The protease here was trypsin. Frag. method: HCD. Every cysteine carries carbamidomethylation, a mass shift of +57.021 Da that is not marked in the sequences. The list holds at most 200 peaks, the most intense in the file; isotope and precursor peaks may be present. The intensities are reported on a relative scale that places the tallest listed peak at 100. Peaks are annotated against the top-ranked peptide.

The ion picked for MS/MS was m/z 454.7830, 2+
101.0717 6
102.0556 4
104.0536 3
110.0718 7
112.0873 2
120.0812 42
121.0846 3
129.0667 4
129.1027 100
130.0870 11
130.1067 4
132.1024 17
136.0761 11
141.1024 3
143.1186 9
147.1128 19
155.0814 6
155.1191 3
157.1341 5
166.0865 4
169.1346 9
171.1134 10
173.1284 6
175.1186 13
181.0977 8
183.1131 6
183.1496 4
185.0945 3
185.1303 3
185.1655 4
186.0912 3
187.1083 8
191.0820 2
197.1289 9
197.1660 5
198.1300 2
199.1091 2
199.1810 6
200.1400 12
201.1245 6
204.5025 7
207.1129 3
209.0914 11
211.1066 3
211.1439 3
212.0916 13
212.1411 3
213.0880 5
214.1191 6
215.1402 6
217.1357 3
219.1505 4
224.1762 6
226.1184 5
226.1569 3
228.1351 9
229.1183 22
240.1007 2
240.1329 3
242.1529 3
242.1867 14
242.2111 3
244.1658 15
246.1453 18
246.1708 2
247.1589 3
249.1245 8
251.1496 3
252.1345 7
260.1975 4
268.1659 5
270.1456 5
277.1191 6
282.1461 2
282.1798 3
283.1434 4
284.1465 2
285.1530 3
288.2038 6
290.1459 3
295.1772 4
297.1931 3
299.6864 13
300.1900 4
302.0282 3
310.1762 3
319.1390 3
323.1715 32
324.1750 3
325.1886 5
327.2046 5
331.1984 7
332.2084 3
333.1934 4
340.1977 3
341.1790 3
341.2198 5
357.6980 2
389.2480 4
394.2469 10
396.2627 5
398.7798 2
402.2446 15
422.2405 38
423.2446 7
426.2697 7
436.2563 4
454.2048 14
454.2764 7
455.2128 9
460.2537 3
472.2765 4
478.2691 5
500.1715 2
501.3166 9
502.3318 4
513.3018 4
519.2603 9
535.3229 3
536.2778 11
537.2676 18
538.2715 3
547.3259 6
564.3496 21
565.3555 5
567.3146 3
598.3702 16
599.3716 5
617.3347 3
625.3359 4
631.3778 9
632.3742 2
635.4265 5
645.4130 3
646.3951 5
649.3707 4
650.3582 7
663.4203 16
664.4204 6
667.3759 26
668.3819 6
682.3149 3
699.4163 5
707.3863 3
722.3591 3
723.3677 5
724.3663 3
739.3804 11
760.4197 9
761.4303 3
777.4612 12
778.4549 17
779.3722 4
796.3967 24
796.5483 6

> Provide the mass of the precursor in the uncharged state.
907.551 Da [(m/z − 1.00728) × 2].

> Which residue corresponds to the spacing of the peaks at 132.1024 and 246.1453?
Measured gap 114.0429 versus residue mass 114.0429: a match to asparagine (N).

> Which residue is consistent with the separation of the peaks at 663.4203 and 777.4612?
It works out to 114.0409, which fits asparagine (N) (residue mass 114.0429).

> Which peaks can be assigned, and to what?
132.1024 (y_1) | 246.1453 (y_2) | 513.3018 (y_5) | 667.3759 (y_7) | 242.1867 (b_2) | 396.2627 (b_4) | 247.1589 (b_5^2) | 564.3496 (b_6) | 663.4203 (b_7) | 332.2084 (b_7^2) | 777.4612 (b_8) | 228.1351 (y_2-H2O) | 229.1183 (y_2-NH3) | 327.2046 (y_3-H2O) | 650.3582 (y_7-NH3) | 224.1762 (b_2-H2O) | 547.3259 (b_6-NH3) | 645.4130 (b_7-H2O) | 646.3951 (b_7-NH3) | 635.4265 (a_7) | 565.3555 (b_6 13C) | 664.4204 (b_7 13C) | 668.3819 (y_7 13C)

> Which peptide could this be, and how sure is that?
KLPGPAVNL (prob. 0.98)